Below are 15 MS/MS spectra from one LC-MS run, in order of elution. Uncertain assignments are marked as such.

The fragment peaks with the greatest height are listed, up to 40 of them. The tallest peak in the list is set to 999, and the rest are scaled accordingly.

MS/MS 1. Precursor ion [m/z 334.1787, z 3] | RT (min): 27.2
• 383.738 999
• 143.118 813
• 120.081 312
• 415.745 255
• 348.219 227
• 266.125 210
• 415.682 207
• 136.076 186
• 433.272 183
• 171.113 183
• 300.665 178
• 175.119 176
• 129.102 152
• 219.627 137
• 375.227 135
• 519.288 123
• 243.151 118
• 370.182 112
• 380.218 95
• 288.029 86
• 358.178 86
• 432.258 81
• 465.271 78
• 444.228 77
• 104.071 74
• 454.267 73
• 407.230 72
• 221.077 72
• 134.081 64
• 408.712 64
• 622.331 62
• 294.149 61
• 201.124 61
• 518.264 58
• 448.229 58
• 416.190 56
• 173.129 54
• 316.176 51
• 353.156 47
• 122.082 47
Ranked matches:
1) AH[Carbamidomethyl]SIQIM[Oxidation]K | 0.20
2) [Carbamidomethyl]-AHSIQIM[Oxidation]K | 0.15
3) anything else | 0.65
What each peak is (best match): 129.102: y(1)-H2O; 266.125: b(2); 294.149: y(2); 316.176: y(5)-NH3^2; 353.156: b(3); 407.230: y(3); 448.229: b(4)-H2O; 518.264: y(4)-NH3

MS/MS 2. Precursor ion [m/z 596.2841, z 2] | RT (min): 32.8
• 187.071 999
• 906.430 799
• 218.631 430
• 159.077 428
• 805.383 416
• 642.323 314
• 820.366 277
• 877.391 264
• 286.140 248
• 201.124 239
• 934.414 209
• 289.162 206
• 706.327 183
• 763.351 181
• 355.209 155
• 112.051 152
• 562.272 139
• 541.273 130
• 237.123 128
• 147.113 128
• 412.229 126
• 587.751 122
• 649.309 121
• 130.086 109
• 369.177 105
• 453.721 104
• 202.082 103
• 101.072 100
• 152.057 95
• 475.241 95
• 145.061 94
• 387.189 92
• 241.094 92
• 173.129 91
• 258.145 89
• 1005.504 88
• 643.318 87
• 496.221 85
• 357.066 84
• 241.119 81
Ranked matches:
1) DAVTYTEH[Carbamidomethyl]AK | 0.60
2) DAVTYTE[Carbamidomethyl]HAK | 0.15
3) anything else | 0.25
What each peak is (best match): 130.086: y(1)-NH3; 147.113: y(1); 159.077: a(2); 187.071: b(2); 201.124: y(2)-NH3; 258.145: a(3); 286.140: b(3); 369.177: b(4)-H2O; 387.189: b(4); 412.229: y(3); 453.721: y(7)^2; 541.273: y(4); 642.323: y(5); 805.383: y(6); 906.430: y(7); 1005.504: y(8)

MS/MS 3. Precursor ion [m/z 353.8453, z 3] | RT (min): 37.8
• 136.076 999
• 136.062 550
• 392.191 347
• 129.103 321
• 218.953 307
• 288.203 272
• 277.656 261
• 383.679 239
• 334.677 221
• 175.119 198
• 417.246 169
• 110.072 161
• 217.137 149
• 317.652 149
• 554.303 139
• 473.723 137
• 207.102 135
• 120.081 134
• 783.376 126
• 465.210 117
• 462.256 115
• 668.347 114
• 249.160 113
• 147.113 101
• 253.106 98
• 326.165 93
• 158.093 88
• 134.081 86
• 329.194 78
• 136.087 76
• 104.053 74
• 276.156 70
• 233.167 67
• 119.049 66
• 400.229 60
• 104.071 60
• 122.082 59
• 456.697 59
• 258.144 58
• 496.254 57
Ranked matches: not identified

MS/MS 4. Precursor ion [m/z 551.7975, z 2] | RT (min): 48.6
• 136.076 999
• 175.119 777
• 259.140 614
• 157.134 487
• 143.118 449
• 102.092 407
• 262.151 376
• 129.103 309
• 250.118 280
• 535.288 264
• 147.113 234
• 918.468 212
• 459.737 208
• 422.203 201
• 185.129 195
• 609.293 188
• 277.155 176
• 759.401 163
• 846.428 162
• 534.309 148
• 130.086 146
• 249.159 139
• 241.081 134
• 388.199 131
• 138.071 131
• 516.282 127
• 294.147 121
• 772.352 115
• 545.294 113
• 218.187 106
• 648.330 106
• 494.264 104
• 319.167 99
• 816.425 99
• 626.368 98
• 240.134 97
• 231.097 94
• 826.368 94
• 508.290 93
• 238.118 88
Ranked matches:
1) ALYEH[Carbamidomethyl]LTAK | 0.60
2) anything else | 0.40
What each peak is: 129.103: y(1)-H2O; 130.086: y(1)-NH3; 136.076: imm. Y; 147.113: y(1); 157.134: a(2); 185.129: b(2); 459.737: y(7)^2; 516.282: y(8)^2; 626.368: y(5); 918.468: y(7)

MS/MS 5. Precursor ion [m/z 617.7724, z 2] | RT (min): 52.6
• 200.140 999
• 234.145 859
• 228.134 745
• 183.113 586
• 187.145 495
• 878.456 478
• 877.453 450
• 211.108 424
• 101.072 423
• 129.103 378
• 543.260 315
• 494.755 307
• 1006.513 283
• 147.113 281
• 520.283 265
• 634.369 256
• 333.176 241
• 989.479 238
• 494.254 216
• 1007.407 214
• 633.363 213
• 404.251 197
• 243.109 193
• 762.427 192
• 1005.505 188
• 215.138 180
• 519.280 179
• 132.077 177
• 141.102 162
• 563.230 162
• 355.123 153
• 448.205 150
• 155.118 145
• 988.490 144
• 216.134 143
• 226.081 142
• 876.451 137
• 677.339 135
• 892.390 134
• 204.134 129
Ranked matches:
1) NLDDTIDDE[Carbamidomethyl]K | 0.75
2) anything else | 0.25
What each peak is: 129.103: y(1)-H2O; 147.113: y(1); 200.140: a(2); 211.108: b(2)-NH3; 228.134: b(2); 333.176: y(2); 448.205: y(3); 563.230: y(4); 892.390: y(7); 1007.407: y(8)

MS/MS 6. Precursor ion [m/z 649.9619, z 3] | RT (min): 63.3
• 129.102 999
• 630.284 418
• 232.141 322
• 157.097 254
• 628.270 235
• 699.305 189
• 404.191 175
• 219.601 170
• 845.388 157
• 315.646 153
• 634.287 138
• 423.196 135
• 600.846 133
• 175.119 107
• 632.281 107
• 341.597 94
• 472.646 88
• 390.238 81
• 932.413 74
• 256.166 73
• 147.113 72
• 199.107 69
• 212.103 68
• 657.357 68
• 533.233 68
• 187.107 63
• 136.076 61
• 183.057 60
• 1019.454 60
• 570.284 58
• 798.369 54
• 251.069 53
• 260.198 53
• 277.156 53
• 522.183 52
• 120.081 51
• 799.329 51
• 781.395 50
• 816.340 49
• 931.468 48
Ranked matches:
1) N[Deamidated]GNTNSLNLSSPNPM[Oxidation]ENK | 0.45
2) NGNTN[Deamidated]SLNLSSPNPM[Oxidation]ENK | 0.15
3) NGN[Deamidated]TNSLNLSSPNPM[Oxidation]ENK | 0.10
4) NGNTNSLN[Deamidated]LSSPNPM[Oxidation]ENK | 0.10
5) anything else | 0.20
What each peak is (best match): 129.102: y(1)-H2O; 147.113: y(1); 423.196: y(7)^2; 634.287: y(5); 799.329: b(8)-NH3; 816.340: b(8); 845.388: y(7); 932.413: y(8); 1019.454: y(9)

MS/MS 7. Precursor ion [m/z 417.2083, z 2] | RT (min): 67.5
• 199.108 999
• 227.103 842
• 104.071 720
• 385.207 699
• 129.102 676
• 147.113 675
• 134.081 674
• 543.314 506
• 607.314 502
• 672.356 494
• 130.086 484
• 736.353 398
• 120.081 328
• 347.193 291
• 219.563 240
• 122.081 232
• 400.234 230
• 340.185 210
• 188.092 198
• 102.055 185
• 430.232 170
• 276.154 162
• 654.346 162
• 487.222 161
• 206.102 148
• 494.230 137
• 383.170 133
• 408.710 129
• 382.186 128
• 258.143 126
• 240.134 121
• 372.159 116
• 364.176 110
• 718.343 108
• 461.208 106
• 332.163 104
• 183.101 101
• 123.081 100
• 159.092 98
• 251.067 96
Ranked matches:
1) PELM[Oxidation]AEK | 0.99
Calculated mass: 832.4001 Da | Explained intensity: 66% | Cleavages seen: 6 of 6
What each peak is: 102.055: imm. E; 129.102: y(1)-H2O; 130.086: y(1)-NH3; 147.113: y(1); 199.108: a(2); 227.103: b(2); 258.143: y(2)-H2O; 276.154: y(2); 332.163: internal LM[Oxidation]A; 340.185: b(3); 347.193: y(3); 385.207: p-CH4SO^2; 430.232: y(4)-CH4SO; 461.208: internal ELM[Oxidation]A; 487.222: b(4); 494.230: y(4); 543.314: y(5)-CH4SO; 607.314: y(5); 672.356: y(6)-CH4SO; 718.343: y(6)-H2O; 736.353: y(6)

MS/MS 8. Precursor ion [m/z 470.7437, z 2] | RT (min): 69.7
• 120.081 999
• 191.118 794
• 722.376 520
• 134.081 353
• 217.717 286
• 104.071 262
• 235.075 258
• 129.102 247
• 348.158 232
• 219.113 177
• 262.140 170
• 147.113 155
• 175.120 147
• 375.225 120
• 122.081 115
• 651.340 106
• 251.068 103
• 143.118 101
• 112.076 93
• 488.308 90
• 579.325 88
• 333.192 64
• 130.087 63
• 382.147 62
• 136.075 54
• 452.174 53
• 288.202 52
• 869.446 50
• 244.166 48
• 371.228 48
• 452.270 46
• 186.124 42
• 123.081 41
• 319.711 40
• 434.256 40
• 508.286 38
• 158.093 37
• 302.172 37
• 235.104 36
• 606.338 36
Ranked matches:
1) AFAM[Dioxidation]IIDK | 0.90
Calculated mass: 939.4736 Da | Explained intensity: 63% | Cleavages seen: 7 of 7
What each peak is: 120.081: imm. F; 129.102: y(1)-H2O; 130.087: y(1)-NH3; 147.113: y(1); 191.118: a(2); 219.113: b(2); 235.075: internal AM[Dioxidation]; 262.140: y(2); 348.158: internal AM[Dioxidation]I; 375.225: y(3); 488.308: y(4); 651.340: y(5); 722.376: y(6); 869.446: y(7)

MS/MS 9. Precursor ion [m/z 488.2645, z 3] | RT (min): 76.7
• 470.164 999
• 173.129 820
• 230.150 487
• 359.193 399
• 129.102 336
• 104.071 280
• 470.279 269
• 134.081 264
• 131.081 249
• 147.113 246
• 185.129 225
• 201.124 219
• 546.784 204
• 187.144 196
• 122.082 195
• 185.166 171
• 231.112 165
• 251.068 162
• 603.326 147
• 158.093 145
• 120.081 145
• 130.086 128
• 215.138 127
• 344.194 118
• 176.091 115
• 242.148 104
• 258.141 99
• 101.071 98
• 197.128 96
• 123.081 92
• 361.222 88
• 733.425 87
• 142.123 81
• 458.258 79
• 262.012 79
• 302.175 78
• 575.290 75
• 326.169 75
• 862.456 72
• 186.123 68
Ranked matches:
1) [Carbamidomethyl]-TVITEEFKVPDK | 0.65
2) anything else | 0.35
What each peak is: 120.081: imm. F; 129.102: y(1)-H2O; 130.086: y(1)-NH3; 131.081: a(1); 147.113: y(1); 230.150: a(2); 258.141: b(2); 359.193: y(3); 458.258: y(4); 546.784: y(9)^2; 603.326: y(10)^2; 733.425: y(6)

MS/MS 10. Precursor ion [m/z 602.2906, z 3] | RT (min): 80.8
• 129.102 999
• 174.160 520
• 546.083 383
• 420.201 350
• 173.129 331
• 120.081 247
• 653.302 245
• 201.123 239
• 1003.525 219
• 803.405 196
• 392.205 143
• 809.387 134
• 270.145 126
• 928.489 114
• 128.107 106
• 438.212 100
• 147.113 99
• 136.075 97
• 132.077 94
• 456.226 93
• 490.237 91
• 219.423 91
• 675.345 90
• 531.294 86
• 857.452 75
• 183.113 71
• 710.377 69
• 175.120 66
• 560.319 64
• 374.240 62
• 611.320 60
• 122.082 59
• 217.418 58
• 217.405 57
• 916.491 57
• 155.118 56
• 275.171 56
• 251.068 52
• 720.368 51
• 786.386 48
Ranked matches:
1) [Carbamidomethyl]-GPPQSPVFEGVYNNSR | 0.35
2) anything else | 0.65
What each peak is: 120.081: imm. F; 136.075: imm. Y; 175.120: y(1); 490.237: y(4); 653.302: y(5); 720.368: b(7); 809.387: y(7)

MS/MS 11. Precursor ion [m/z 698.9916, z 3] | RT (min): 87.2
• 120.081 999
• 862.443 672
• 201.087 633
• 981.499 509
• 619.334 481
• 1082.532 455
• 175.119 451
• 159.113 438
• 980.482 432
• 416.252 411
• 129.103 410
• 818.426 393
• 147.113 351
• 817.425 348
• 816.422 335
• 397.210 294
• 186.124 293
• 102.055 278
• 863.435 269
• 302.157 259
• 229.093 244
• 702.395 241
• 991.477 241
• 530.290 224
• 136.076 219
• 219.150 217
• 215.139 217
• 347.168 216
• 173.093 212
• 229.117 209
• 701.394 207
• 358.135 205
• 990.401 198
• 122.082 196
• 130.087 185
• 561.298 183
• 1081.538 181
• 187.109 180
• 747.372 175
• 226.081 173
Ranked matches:
1) NNESESTLDLEGFQNPTAK at M+1 | 0.90
Calculated mass: 2092.9549 Da | Explained intensity: 34% | Cleavages seen: 8 of 18
What each peak is: 102.055: imm. E; 120.081: imm. F; 129.103: y(1)-H2O; 130.087: y(1)-NH3; 147.113: y(1); 229.093: b(2); 358.135: b(3); 416.252: y(4); 530.290: y(5); 862.443: y(8); 990.401: b(9); 991.477: y(9)

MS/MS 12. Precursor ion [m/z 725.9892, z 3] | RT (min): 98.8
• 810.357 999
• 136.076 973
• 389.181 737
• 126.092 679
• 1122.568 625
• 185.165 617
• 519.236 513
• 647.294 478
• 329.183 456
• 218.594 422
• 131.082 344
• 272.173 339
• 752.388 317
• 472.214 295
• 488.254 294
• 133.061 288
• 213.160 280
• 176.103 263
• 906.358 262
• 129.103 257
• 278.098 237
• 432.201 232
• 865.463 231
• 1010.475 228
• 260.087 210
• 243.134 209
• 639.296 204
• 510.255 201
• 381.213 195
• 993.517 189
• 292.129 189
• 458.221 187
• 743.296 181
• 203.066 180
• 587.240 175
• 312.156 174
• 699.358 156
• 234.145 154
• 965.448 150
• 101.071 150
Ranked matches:
1) [Carbamidomethyl]-NSNVDSSYLESLYQSC[Carbamidomethyl]PR | 0.35
2) anything else | 0.65
What each peak is: 101.071: imm. Q; 136.076: imm. Y; 272.173: y(2); 432.201: y(3); 472.214: b(4); 519.236: y(4); 587.240: b(5); 647.294: y(5); 743.296: b(7)-H2O; 810.357: y(6); 906.358: b(8)-H2O; 1010.475: y(8)

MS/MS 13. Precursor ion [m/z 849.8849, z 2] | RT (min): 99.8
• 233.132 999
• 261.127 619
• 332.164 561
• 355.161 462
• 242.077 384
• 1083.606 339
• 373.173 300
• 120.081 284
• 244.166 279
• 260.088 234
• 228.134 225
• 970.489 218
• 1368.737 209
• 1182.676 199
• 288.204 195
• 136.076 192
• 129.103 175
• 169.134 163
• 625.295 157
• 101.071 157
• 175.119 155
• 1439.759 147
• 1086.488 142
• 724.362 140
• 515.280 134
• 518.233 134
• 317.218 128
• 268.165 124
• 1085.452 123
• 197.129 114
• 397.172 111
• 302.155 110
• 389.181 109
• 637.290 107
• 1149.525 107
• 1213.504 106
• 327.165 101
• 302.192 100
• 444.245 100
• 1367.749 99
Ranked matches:
1) [Carbamidomethyl]-DSLLQDGEFSM[Oxidation]DLR | 0.60
2) D[Carbamidomethyl]SLLQDGEFSM[Oxidation]DLR | 0.10
3) anything else | 0.30
What each peak is (best match): 101.071: imm. Q; 120.081: imm. F; 175.119: y(1); 242.077: b(2)-H2O; 260.088: b(2); 288.204: y(2); 355.161: b(3)-H2O; 373.173: b(3); 637.290: y(5); 1085.452: y(9); 1149.525: b(10); 1213.504: y(10)

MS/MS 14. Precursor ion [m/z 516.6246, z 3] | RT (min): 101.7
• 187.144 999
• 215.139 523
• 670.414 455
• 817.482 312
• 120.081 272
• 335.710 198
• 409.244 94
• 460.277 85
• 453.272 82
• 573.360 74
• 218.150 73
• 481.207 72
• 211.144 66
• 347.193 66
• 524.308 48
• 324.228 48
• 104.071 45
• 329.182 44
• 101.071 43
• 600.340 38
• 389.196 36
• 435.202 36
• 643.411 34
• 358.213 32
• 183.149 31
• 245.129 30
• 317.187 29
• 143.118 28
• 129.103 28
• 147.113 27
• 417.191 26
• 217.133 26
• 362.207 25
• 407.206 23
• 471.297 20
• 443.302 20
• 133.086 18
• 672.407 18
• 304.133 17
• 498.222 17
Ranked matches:
1) [Carbamidomethyl]-M[Oxidation]VFINNIALAQIK | 0.30
2) anything else | 0.70
What each peak is: 101.071: imm. Q; 120.081: imm. F; 129.103: y(1)-H2O; 147.113: y(1); 304.133: b(2); 643.411: y(6); 672.407: y(12)^2

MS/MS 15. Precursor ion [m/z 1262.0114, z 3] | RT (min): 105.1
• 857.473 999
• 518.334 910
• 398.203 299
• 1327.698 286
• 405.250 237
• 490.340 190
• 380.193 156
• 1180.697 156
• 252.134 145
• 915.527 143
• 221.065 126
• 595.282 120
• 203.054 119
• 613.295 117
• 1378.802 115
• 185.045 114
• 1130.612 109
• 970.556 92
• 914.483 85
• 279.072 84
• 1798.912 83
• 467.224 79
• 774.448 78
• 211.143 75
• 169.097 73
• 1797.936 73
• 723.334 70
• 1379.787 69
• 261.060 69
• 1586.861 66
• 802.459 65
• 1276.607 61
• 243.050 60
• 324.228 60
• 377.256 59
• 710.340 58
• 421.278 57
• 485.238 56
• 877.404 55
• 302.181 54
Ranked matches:
1) [Carbamidomethyl]-ASPATQPPPLLPPSATGPDATVGGPAPTPLLPPSATASVK | 0.35
2) anything else | 0.65
What each peak is: 324.228: internal PLL; 398.203: internal PATQ; 405.250: internal PPPL; 421.278: internal PPLL; 467.224: b(5)-H2O; 485.238: b(5); 518.334: internal PPPLL; 595.282: b(6)-H2O; 613.295: b(6); 710.340: b(7); 802.459: y(17)^2; 857.473: y(9); 970.556: y(10); 1130.612: b(11); 1180.697: y(12); 1327.698: y(29)^2; 1378.802: y(14); 1586.861: y(17)-NH3

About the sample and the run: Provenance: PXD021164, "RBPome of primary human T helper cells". Taxon: Homo sapiens. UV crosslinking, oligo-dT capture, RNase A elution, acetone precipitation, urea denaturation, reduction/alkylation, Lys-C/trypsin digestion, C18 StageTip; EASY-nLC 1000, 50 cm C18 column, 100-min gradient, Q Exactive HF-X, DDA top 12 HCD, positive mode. Sample conditions: material: induced regulatory CD4+ T cells; treatment: UV crosslinking; extract: oligo-dT RNA interactome capture eluate, RNase treated. The protease used was trypsin. How were the ions fragmented? By HCD.